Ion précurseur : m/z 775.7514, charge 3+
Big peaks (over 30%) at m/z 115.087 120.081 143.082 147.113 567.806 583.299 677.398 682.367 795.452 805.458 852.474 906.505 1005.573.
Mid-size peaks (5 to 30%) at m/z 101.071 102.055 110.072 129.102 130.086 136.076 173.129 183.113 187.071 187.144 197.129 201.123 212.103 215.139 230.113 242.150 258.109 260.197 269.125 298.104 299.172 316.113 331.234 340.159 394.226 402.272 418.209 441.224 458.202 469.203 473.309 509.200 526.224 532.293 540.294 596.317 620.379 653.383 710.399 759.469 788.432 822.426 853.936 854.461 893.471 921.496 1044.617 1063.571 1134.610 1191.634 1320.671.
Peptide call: (carb)-VVGFHVLGPNAGEVTQGFAAALK
Reliability: confident
Other contenders: n/a
Modified residues: carbamylation on the N-terminus; Elemental formula: C106H165N29O30; Calculated mass: 2324.2277 Da; Protein match: Thioredoxin reductase 1, cytoplasmic (TXNRD1, Q16881); Species: Homo sapiens; Order taken from the database: F4-H5, P9-N10
Assignments:
immonium Q	101.071
immonium E	102.055
immonium H	110.072
a1	115.087
immonium F	120.081
y1-H2O	129.102
y1-NH3	130.086
b1	143.082
y1	147.113
int. VT-CO	173.129
int. VT-H2O	183.113
int. GE	187.071
int. VT	201.123
int. PN	212.103
int. TQ	230.113
b2	242.150
int. AGE	258.109
y2	260.197
int. GPN	269.125
b3	299.172
y3	331.234
int. GPNA	340.159
y4	402.272
int. VGFH	441.224
int. PNAGE	469.203
y5	473.309
b10++	532.293
b11++	567.806
b5	583.299
b12++	596.317
y6	620.379
y7	677.398
b6	682.367
y8-NH3	788.432
b7	795.452
y8	805.458
b8	852.474
y9	906.505
y10	1005.573
b10	1063.571
b11	1134.610
b12	1191.634
b13	1320.671

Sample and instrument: Source organism: Homo sapiens. Conditions of this sample: material: cell line; strain: KURAMOCHI. Enzyme: trypsin. Ions fragmented via HCD.